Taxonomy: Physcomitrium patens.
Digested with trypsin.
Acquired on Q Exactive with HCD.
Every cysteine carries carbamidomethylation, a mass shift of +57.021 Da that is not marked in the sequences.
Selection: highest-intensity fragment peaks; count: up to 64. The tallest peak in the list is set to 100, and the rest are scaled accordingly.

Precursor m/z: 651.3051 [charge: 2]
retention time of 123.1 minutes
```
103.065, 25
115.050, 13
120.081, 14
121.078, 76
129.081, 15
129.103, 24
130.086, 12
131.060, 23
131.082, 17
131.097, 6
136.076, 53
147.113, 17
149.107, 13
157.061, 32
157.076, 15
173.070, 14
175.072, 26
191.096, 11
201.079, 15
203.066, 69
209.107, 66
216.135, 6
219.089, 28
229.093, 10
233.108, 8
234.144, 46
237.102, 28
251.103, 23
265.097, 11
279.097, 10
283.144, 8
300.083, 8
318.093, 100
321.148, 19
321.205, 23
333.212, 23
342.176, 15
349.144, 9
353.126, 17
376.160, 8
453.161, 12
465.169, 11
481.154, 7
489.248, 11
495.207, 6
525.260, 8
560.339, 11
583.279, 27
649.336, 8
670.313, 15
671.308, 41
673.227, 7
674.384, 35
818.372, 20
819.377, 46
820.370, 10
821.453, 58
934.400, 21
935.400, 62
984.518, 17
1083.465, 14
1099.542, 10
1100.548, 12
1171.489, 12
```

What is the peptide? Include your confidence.
SDDYFNNIVSK, 99%

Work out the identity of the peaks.
120.081 is immonium F, 129.103 is y1-H2O, 130.086 is y1-NH3, 136.076 is immonium Y, 147.113 is y1, 175.072 is a2, 203.066 is b2, 216.135 is y2-H2O, 234.144 is y2, 300.083 is b3-H2O, 318.093 is b3, 333.212 is y3, 342.176 is internal NNI, 376.160 is internal FNN, 453.161 is a4, 481.154 is b4, 489.248 is internal FNNI, 560.339 is y5, 674.384 is y6, 821.453 is y7, 984.518 is y8, 1099.542 is y9, 1100.548 is y9 iso1

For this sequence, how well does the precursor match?
Compared with the calculated m/z (651.3040), the error amounts to +1.6 ppm.